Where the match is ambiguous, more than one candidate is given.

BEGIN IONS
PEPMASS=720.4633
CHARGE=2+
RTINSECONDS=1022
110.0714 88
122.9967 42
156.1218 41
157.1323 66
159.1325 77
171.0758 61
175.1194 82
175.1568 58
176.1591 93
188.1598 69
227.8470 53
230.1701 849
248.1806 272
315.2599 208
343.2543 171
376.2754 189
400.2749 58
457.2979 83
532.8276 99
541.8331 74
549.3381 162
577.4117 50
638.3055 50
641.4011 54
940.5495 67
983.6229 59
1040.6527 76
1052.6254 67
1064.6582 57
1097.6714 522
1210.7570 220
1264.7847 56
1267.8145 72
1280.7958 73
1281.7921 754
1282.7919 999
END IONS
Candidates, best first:
1. [TMT6plex]-IGGSYK[TMT6plex]K[TMT6plex] [80%]
Interpreted peaks: cleaved tag 230.1701 | a1 315.2599 | b1 343.2543 | y1 376.2754 | b2 400.2749 | b3 457.2979 | b6^2 532.8276 | y6^2 549.3381 | y4 983.6229 | y5 1040.6527 | b6 1064.6582 | y6 1097.6714

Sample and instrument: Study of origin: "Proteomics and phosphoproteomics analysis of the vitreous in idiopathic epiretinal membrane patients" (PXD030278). Species of origin: Homo sapiens. Sample details: material: vitreous humor. Cleaved with trypsin. Acquisition details: instrument Orbitrap Exploris 480, fragmentation HCD.